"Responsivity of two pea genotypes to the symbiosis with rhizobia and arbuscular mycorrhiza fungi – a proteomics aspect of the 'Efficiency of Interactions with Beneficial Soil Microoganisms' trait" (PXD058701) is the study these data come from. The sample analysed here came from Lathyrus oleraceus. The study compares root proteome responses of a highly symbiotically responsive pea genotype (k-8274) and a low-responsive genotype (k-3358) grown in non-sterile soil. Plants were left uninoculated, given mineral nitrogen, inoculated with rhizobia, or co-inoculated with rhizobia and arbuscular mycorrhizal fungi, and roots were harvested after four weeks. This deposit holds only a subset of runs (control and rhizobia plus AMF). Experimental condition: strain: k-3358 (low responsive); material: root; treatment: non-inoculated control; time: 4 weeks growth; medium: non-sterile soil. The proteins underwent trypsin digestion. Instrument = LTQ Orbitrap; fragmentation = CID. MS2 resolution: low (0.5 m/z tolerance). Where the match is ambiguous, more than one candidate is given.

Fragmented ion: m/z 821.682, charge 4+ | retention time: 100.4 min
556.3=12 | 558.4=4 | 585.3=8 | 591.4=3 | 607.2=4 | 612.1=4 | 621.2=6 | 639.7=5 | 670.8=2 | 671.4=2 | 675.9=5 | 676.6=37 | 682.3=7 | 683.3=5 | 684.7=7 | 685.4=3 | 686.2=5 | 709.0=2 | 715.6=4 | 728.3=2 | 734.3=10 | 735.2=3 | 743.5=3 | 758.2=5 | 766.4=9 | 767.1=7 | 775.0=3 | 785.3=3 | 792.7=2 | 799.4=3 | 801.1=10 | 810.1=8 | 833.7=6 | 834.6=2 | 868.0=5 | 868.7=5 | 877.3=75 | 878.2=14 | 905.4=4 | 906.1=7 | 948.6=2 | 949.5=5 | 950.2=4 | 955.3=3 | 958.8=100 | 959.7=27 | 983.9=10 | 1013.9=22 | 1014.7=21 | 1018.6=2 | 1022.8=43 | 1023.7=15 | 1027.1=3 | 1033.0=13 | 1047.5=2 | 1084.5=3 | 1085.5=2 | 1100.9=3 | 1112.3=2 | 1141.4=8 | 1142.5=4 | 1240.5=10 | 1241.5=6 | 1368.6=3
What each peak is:
| m/z | ion |
|---|---|
| 958.8 | y17^2 |
| 877.3 | y16^2 |
| 1022.8 | y18^2 |
| 1013.9 | y18-H2O^2 or y18-NH3^2 |
| 556.3 | y15^3 |
| 801.1 | b15-H2O^2 |
| 1240.5 | b12 |
| 734.3 | y20^3 or y13^2 |
| 983.9 | y27^3 |
| 766.4 | b14^2 |
| 1141.4 | b11 |
| 585.3 | y16^3 |
| 1241.5 | b12 13C |
| 1142.5 | b11 13C |
| 1084.5 | b10 |
| 591.4 | y5 |
| 1368.6 | b13 |
| 1085.5 | b10 13C |
| 1018.6 | y9 |
Peptide matches:
#1 GMFSFLKDSAGVQYSPTLQAHAEKVFGLVR | 99%
Bond coverage: 9 of 29
Measured neutral mass: 3282.699 Da
Residues the ladder does not order: G1-F3, S4-A10, P16-H21, A22-V25, F26-R30